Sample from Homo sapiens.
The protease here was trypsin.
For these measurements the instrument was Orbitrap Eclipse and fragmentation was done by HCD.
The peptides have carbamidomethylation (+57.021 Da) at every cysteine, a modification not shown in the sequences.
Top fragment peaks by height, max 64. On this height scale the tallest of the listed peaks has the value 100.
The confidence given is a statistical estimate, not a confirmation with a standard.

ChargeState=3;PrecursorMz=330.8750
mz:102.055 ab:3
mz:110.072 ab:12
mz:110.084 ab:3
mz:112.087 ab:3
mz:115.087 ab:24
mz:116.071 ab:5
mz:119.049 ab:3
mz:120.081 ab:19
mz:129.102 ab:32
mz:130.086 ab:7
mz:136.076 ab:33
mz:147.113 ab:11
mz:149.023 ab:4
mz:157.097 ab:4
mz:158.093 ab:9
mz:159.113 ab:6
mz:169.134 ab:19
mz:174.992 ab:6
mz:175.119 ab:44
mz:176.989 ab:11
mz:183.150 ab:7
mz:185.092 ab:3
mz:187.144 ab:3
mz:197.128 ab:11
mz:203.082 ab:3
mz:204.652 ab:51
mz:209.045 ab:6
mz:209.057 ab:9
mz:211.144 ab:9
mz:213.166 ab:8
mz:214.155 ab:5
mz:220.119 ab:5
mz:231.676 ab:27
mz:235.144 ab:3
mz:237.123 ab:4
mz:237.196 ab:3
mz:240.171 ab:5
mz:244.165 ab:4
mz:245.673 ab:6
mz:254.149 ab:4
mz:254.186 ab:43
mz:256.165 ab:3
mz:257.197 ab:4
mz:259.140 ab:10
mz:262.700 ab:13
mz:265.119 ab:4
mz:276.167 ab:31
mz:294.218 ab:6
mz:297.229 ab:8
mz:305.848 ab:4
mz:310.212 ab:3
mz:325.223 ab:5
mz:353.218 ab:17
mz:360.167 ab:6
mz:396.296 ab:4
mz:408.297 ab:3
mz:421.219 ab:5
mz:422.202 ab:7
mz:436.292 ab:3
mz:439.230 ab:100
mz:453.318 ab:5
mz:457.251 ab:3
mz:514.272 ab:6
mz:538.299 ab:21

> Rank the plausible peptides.
KKPVVYTR
Chance of being right: 0.99

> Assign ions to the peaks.
112.09,imm(R-NH3)
129.10,b(2)++
136.08,imm(Y)
158.09,y(1)-NH3+
169.13,int(PV-CO)
175.12,y(1)+
197.13,int(PV)
220.12,y(3)++
237.12,int(YT-CO)
240.17,b(2)-NH3+
257.20,b(2)+
259.14,y(2)-NH3+
265.12,int(YT)
276.17,y(2)+
325.22,int(KPV)
421.22,y(3)-H2O+
422.20,y(3)-NH3+
436.29,b(4)-NH3+
439.23,y(3)+
453.32,b(4)+
538.30,y(4)+

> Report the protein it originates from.
Chymotrypsin-C (CTRC, Q99895), residues 247 to 254.

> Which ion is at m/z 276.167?
Peak m/z 276.167 -> y(2)+: the last 2 residues (TR), charge 1+.